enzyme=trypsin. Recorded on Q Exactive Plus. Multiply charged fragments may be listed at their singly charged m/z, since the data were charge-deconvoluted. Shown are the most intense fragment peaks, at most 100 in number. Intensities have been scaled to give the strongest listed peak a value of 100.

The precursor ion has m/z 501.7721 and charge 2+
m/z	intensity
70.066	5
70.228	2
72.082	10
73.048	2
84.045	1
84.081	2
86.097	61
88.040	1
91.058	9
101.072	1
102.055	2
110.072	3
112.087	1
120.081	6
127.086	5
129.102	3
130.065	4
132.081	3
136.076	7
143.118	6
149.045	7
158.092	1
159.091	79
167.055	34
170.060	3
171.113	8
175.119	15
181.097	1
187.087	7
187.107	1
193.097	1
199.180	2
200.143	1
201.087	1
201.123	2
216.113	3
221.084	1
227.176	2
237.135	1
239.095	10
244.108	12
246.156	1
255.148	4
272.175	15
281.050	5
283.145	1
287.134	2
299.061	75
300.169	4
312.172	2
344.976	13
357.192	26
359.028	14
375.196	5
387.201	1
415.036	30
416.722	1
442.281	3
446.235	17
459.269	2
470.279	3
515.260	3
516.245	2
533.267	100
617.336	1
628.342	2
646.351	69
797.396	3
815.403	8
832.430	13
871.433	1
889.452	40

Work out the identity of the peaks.
84.045 is immonium E-H2O, 86.097 is immonium L/I, 102.055 is immonium E, 112.087 is immonium R-NH3, 143.118 is a2, 158.092 is y1-NH3, 159.091 is immonium W, 171.113 is b2, 175.119 is y1, 201.087 is AE internal, 201.123 is LS internal, 216.113 is GW-CO internal, 244.108 is GW internal, 272.175 is WL-CO internal, 287.134 is y2-NH3, 300.169 is WL internal, 357.192 is b3, 375.196 is y3, 387.201 is WLS internal, 416.722 is y7^2+, 442.281 is a4, 446.235 is y4, 470.279 is b4, 515.260 is y5-H2O, 516.245 is y5-NH3, 533.267 is y5, 628.342 is b6, 646.351 is y6, 815.403 is y7-NH3, 832.430 is y7, 871.433 is y8-H2O, 889.452 is y8

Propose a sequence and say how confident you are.
LGWLSAAER (99%)

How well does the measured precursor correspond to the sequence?
Taking 501.7720 as the calculated m/z, the error equals +0.2 ppm.

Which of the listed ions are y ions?
y1, y3, y4, y5, y6, y7 and y8.

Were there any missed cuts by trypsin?
The peptide contains none.